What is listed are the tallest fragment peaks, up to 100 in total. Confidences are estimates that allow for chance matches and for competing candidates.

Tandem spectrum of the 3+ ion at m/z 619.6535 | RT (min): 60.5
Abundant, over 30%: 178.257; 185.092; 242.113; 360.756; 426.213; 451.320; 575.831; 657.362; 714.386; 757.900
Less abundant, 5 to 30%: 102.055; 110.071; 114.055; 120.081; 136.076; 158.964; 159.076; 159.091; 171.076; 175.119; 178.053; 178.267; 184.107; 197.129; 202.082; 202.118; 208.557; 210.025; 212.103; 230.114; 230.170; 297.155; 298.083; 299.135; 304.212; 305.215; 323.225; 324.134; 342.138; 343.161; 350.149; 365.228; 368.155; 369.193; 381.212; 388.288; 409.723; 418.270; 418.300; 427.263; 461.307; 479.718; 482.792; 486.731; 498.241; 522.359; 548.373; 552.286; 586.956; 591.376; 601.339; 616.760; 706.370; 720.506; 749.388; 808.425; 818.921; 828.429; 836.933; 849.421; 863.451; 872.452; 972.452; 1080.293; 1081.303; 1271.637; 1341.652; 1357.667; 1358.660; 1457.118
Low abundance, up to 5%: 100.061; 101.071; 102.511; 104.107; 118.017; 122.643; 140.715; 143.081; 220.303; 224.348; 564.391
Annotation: 360.756 y3++, 757.900 y9++, 575.831 y6++, 657.362 y7++, 451.320 y1, 714.386 y8++, 185.092 b2, 242.113 b3, 482.792 y5++, 836.933 y11++, 305.215 whole tag, 136.076 Y immonium, 749.388 y9-NH3++, 159.076 internal GT, 808.425 y10++, 212.103 internal AGT-H2O, 872.452 y12++, 418.270 y4++, 114.055 b1, 202.082 internal SN, 350.149 internal YW, 304.212 y2++, 102.055 E immonium, 720.506 y3, 863.451 y12-H2O++, 343.161 b4, 159.091 W immonium, 230.114 internal AGT
Possible peptides:
* [Acetyl]-AAGTSNYWEDLRK[TMTpro]	almost certain
Formula: C76[13C]7H126N20[15N]2O26
Calculated mass: 1855.9389 Da
Precursor error: -0.1 ppm
Backbone bonds with an ion: 12 of 12
From protein: Golgi SNAP receptor complex member 1 (Gosr1, O88630)
Protein positions: 2-14
Observed mass: 1855.939 Da
Order not shown by the fragments: none

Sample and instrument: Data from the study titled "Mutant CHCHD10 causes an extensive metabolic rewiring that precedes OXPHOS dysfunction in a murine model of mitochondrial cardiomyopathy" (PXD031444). Material from Mus musculus was analysed. Sample conditions: material: heart. Digestion protease: trypsin. Fragmentation: HCD; instrument: Orbitrap Fusion Lumos.